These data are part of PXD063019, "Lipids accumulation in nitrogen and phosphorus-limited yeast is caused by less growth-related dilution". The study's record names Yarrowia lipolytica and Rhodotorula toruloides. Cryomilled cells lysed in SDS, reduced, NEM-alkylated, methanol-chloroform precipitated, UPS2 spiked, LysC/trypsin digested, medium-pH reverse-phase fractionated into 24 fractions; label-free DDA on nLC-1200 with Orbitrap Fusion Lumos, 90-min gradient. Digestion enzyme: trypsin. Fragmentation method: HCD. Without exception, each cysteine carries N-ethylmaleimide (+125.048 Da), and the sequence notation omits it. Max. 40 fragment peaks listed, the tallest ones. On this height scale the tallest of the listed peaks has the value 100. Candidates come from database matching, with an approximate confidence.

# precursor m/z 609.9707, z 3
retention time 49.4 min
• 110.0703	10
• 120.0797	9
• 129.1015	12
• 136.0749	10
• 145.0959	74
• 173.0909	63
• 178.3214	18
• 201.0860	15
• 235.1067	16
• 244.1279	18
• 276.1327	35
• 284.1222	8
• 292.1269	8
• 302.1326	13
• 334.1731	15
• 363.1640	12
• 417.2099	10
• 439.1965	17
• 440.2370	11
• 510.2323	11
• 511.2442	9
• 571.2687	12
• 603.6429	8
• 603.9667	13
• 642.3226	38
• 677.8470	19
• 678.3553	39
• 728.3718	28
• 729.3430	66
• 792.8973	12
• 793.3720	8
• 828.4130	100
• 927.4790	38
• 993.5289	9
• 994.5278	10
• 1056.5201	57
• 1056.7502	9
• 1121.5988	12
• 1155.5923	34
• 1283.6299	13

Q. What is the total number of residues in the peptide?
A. Residue count: 18.

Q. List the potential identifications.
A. TAAETAGAVEVVSAMHQR
Certainty: 0.99
Not ruled out: none in contention

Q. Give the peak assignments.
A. 440.2370 -> y3, 571.2687 -> y4, 729.3430 -> y6, 828.4130 -> y7, 927.4790 -> y8, 1056.5201 -> y9, 1155.5923 -> y10, 1283.6299 -> y12, 677.8470 -> y13++, 728.3718 -> y14++, 792.8973 -> y15++, 173.0909 -> b2, 244.1279 -> b3, 145.0959 -> a2, 603.9667 -> p-H2O+++, 201.0860 -> internal-AE, 284.1222 -> internal-AET-H2O, 302.1326 -> internal-AET, 110.0703 -> H immonium

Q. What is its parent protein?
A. BY PROTMAP: gi|472582349|gb|EMS20041.1| regulator of nonsense transcripts 2 [Rhodosporidium toruloides NP11] gi|647400254|emb|CDR45549.1| RHTO0S11e01882g1_1 [Rhodosporidium toruloides] (FGENESH: predicted gene_3.66, A0A0K3C7R1, Rhodotorula toruloides), residues 101 to 118; number of other genes with the same peptide: 2.

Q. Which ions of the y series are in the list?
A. y3, y4, y6, y7, y8, y9, y10, y12, y13, y14 and y15.